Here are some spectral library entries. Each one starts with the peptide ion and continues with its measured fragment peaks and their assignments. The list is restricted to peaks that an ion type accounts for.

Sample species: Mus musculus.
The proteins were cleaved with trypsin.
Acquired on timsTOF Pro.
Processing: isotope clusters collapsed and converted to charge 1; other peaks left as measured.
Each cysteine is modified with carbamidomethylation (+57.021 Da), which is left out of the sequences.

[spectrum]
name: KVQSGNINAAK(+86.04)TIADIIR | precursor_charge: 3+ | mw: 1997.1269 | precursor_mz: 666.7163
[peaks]
> 483.753:10 [b10-NH3²⁺]
> 508.313:12 [y8²⁺]
> 516.308:13 [y4]
> 587.353:49 [y5]
> 599.336:7 [b11²⁺]
> 614.325:9 [b6]
> 640.849:17 [b12-H2O²⁺]
> 649.855:13 [b12²⁺]
> 697.886:9 [b13-NH3²⁺]
> 700.437:35 [y6]
> 727.406:6 [b7]
> 741.910:11 [b14²⁺]
> 801.483:100 [y7]
> 841.441:10 [b8]
> 912.485:32 [b9]
> 983.529:24 [b10]
> 1086.662:9 [y9]
> 1179.632:8 [b11-H2O]
> 1710.944:6 [b16]
How sure: very likely